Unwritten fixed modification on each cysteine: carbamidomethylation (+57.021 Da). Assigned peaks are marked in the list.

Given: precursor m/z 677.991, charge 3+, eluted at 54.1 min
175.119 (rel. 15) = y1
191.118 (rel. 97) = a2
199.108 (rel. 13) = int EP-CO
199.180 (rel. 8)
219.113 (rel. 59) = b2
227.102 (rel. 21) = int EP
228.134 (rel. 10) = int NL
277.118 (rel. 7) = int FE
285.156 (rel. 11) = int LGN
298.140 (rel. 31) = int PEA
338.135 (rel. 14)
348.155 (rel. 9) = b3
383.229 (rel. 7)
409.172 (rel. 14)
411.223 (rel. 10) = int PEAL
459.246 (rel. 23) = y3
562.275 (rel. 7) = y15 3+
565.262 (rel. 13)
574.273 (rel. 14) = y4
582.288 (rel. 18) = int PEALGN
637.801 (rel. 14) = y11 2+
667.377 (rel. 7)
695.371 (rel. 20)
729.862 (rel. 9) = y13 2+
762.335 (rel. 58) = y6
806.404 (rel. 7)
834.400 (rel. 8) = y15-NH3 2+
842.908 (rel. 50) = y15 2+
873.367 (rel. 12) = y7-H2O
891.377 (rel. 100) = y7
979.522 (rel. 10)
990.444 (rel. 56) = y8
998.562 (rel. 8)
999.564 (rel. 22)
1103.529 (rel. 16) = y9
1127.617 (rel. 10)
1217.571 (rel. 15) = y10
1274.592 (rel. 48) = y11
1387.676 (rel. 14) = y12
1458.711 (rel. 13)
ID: AFEPEALGNLVEGMDFHR [high]
Chemical formula: C90H134N24O28S
Intensity explained: 83%
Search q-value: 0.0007

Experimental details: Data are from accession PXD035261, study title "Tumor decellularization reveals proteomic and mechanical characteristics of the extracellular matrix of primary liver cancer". The sample analysed here came from Homo sapiens. Proteins were proteolysed with trypsin. Recorded with HCD fragmentation (instrument: Orbitrap Fusion Lumos).